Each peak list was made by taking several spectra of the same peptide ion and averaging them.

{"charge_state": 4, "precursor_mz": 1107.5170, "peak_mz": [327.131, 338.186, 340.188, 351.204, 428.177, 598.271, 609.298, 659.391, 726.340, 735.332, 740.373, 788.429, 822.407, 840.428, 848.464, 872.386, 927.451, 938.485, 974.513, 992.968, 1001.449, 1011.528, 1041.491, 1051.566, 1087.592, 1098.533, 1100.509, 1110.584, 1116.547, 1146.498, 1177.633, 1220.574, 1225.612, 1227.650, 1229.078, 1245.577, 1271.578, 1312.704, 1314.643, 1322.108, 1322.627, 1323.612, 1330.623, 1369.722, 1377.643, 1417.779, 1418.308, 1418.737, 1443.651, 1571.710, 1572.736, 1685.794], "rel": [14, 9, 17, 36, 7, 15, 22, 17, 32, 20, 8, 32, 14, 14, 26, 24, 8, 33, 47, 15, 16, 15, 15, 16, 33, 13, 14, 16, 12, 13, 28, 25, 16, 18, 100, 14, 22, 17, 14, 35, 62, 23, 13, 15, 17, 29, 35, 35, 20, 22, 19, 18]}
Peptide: VLPDN(deam)TQAVIDESSWQWPEVFNWLQTAGNVEHHEMYR - high, 85%
PTMs: deamidation on N5 | Molecular formula: C199H284N52O62S | Calculated mass: 4426.0389 Da | Bond coverage: 14 of 36 | Taxon: Escherichia coli
Peak labels:
| m/z | ion |
|---|---|
| 338.19 | y2 |
| 428.18 | y6-NH3²⁺ |
| 598.27 | y4 |
| 735.33 | y5 |
| 822.41 | b8-H2O |
| 840.43 | b8 |
| 872.39 | y6 |
| 927.45 | y15-NH3²⁺ |
| 992.97 | y16²⁺ |
| 1001.45 | y7 |
| 1100.51 | y8 |
| 1220.57 | y20-NH3²⁺ |
| 1229.08 | y20²⁺ |
| 1271.58 | y10 |
| 1322.11 | y21²⁺ |
| 1322.63 | y21²⁺+i |
| 1377.64 | y22-NH3²⁺ |
| 1418.31 | b36³⁺ |
| 1443.65 | y12 |
| 1571.71 | y13 |
| 1572.74 | y13+i |

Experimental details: This sample is of Escherichia coli origin. Fragmentation = HCD.